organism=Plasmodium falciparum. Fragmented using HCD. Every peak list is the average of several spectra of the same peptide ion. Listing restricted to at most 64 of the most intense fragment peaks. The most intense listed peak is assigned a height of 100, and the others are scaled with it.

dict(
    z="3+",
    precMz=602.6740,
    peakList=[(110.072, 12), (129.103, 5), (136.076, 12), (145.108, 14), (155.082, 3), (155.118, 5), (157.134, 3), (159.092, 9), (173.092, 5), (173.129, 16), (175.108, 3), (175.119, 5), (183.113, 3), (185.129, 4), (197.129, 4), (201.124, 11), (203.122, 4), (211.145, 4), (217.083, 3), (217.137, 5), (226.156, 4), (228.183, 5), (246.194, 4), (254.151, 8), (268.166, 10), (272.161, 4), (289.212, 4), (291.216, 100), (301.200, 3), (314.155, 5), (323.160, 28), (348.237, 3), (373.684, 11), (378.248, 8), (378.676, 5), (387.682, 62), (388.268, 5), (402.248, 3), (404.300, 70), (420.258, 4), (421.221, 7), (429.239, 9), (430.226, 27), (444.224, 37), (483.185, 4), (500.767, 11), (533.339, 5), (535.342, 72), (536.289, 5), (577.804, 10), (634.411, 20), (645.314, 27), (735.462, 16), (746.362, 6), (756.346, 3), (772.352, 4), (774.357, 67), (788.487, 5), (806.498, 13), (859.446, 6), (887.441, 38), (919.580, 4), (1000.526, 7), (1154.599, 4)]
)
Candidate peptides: {"[iTRAQ4plex]-FHTDEILATVMLK[iTRAQ4plex]": 0.99}
Mods: an iTRAQ 4-plex tag on the N-terminus and an iTRAQ 4-plex tag on K13; Elemental formula: C77[13C]6H136N18[15N]2O22S; Matched intensity: 82%; Bonds covered: 10 of 12
Ions assigned: 110.07: immonium H, 145.11: whole tag, 155.08: int. AT-H2O, 157.13: int. LA-CO, 173.09: int. AT, 173.13: int. TV-CO, 183.11: int. TV-H2O, 185.13: int. LA, 201.12: int. TV, 217.08: int. TD, 254.15: int. ATV-H2O, 272.16: int. ATV, 291.22: y1, 314.16: b4-H2O 2+, 323.16: b4 2+, 378.68: b5-H2O 2+, 387.68: b5 2+, 404.30: y2, 429.24: b2, 444.22: b6 2+, 483.19: int. HTDE, 500.77: b7 2+, 535.34: y3, 536.29: b8 2+, 577.80: b9-H2O 2+, 634.41: y4, 645.31: b4, 735.46: y5, 746.36: a5, 756.35: b5-H2O, 774.36: b5, 788.49: y6-H2O, 806.50: y6, 859.45: a6, 887.44: b6, 919.58: y7, 1000.53: b7, 1154.60: b9-H2O